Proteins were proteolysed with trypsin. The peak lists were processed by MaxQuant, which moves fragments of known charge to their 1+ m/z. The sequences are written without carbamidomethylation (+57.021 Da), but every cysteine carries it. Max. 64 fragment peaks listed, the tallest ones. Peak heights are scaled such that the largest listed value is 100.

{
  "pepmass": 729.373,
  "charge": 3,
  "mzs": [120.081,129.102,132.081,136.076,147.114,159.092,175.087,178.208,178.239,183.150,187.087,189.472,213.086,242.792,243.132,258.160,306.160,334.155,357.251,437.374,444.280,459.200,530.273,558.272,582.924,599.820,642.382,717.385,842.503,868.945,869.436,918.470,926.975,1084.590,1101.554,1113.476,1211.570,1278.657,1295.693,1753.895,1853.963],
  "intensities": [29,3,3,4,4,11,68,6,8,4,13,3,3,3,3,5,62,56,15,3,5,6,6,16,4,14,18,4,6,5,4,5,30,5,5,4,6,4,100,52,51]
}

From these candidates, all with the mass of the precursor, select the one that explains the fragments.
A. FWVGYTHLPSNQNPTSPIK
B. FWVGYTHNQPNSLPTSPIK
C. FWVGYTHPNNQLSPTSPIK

Answer: C (FWVGYTHPNNQLSPTSPIK). Matched fragment ions of the b and y series: 9 for A, 9 for B and 11 for C.

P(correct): 0.99
Fragment annotation: {"imm(F)": 120.081, "y1-18": 129.102, "imm(Y)": 136.076, "y1": 147.114, "imm(W)": 159.092, "a2": 306.160, "b2": 334.155, "y3": 357.251, "y4": 444.280, "int. GYTH": 459.200, "y11^2+": 599.820, "y6": 642.382, "y8": 842.503, "y16-17^2+": 868.945, "y17-17^2+": 918.470, "y17^2+": 926.975, "y10": 1084.590, "y12-17": 1278.657, "y12": 1295.693, "y16": 1753.895}